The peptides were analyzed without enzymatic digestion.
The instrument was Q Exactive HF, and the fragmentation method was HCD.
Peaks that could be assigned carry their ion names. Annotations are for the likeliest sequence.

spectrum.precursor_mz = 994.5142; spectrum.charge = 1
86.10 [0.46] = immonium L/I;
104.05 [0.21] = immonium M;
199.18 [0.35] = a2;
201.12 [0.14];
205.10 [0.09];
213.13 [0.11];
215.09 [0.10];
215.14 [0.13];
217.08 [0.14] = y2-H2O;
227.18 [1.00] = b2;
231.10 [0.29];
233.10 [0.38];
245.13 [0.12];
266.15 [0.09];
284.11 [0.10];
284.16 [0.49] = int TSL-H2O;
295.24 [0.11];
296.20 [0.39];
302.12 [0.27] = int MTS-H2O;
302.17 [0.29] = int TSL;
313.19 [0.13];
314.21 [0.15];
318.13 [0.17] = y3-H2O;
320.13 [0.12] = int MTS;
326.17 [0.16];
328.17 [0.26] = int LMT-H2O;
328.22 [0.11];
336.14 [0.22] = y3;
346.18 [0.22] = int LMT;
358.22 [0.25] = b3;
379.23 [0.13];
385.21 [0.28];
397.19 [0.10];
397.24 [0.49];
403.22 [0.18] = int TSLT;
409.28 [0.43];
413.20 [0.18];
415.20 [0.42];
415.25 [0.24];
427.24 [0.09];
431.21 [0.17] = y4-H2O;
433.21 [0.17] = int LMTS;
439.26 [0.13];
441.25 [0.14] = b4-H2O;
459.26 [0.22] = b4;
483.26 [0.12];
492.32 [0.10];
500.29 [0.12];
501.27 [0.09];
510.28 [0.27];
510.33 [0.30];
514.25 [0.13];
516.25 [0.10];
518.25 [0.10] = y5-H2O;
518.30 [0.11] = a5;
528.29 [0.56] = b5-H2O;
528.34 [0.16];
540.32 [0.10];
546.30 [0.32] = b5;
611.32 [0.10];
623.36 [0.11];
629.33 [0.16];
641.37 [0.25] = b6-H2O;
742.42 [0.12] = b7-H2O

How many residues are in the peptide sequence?
The peptide is 9 residues long.

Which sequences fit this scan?
* LLMTSLTES (prob. 99%)

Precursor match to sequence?
+1.7 ppm, based on a calculated m/z of 994.5125.

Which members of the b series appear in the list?
b2, b3, b4 and b5.

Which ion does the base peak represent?
Assignment for m/z 227.18: b2, i.e. the first 2 residues (LL), charge 1+.